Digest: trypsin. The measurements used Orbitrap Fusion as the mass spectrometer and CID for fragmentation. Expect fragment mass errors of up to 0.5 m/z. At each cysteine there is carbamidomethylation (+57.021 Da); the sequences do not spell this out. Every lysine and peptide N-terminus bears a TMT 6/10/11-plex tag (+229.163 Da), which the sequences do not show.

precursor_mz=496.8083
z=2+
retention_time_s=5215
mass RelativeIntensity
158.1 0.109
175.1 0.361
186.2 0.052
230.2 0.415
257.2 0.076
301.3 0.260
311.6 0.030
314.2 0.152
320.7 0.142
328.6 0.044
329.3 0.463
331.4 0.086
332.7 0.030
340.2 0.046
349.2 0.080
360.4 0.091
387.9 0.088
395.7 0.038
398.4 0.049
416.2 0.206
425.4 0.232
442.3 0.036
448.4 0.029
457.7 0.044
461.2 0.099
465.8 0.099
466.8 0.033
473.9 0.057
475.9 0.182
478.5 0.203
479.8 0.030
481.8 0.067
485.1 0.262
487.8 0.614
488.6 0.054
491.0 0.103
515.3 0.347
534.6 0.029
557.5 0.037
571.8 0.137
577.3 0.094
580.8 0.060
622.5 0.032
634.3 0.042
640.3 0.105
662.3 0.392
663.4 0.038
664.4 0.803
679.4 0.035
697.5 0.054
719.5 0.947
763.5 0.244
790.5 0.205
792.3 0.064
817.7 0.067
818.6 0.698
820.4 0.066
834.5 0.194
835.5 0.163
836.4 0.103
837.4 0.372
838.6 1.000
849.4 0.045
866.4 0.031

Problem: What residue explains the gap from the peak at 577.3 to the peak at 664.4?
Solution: Gap 87.1: serine (S), residue mass 87.0.

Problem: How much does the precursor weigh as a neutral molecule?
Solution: Multiplying (m/z − 1.00728) by 2 gives a neutral mass of 991.602 Da.

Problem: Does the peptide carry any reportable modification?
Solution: Nope.

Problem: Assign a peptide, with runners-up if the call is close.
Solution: VSVFGVR (confidence 0.99)

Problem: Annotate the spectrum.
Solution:
158.1 y1-NH3
175.1 y1
257.2 y2-NH3
301.3 a1
314.2 y3-NH3
329.3 b1
331.4 y3
332.7 y6²⁺
398.4 b2-H2O
416.2 b2
461.2 y4-NH3
478.5 y4
487.8 precursor-H2O²⁺
515.3 b3
577.3 y5
662.3 b4
663.4 b4 isotope
664.4 y6
719.5 b5
790.5 a6
818.6 b6

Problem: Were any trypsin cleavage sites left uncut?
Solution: The peptide contains none.

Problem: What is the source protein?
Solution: 40S ribosomal protein S24 (PAPYR_10156, A0ABQ8UAR0), residues 79 to 85.

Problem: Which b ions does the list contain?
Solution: b1, b2, b3, b4, b5 and b6.